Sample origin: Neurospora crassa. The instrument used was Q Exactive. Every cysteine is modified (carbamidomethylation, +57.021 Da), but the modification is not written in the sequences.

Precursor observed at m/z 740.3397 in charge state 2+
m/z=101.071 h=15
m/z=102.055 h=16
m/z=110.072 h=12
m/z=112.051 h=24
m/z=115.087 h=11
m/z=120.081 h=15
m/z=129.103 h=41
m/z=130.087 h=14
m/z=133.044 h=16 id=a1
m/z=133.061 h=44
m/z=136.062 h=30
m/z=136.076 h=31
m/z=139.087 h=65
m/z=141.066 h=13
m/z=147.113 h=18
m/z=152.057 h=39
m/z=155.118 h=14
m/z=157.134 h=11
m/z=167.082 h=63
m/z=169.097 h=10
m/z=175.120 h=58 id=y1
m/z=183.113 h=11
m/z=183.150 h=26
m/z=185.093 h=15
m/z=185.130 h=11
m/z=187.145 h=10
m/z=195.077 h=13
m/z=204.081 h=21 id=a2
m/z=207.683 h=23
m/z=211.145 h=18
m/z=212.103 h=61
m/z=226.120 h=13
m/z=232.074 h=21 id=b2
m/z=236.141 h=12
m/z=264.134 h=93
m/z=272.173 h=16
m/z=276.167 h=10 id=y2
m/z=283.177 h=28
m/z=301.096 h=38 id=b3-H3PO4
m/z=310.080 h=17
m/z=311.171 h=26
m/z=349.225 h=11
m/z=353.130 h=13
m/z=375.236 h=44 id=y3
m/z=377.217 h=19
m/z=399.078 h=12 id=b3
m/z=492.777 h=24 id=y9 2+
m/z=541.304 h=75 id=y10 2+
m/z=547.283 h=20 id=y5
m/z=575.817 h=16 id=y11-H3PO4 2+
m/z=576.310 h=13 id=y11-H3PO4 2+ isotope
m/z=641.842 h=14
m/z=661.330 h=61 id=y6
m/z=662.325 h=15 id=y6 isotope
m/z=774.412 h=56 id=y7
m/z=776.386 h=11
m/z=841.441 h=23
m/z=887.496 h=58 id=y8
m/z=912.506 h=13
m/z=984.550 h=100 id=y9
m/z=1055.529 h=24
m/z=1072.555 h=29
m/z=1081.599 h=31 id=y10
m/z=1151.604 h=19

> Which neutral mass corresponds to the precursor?
Taking the proton mass 1.00728 off the m/z and then multiplying by 2 gives 1478.665 Da.

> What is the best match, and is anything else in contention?
CAS(ph)PPLINGDVTR
ID confidence: very strong, 99%